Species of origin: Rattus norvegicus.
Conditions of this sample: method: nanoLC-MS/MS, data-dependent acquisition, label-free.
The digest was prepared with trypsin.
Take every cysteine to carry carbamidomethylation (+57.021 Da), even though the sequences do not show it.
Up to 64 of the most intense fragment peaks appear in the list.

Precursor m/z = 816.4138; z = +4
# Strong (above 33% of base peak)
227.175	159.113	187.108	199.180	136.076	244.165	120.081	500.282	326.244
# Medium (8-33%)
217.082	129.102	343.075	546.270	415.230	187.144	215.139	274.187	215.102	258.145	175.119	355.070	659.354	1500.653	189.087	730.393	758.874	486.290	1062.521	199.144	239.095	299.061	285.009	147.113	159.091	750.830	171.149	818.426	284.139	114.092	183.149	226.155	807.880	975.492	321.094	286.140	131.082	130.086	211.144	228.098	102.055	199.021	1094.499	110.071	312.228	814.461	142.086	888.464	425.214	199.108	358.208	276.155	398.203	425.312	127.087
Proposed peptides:
#1 LLVVYPWTQRYFDSFGDLSSASAIMGNPK, 0.90
Molecular formula: C151H224N36O43S; Matched intensity: 47%; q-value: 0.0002; Residues whose order the peaks leave open: Y5-L18, A21-S22
Ion assignments:
mz,ion
120.081,F immonium
129.102,y1-H2O
130.086,y1-NH3
136.076,Y immonium
147.113,y1
159.091,W immonium
171.149,int(VV-CO)
199.144,int(VV)
199.180,a2
226.155,y2-H2O
227.175,b2
244.165,y2
284.139,int(PW)
286.140,int(GDL)
312.228,int(LVV)
326.244,b3
358.208,y3
398.203,y4-NH3
415.230,y4
425.312,b4
546.270,y5
659.354,y6
730.393,y7
888.464,y9
975.492,y10
1062.521,y11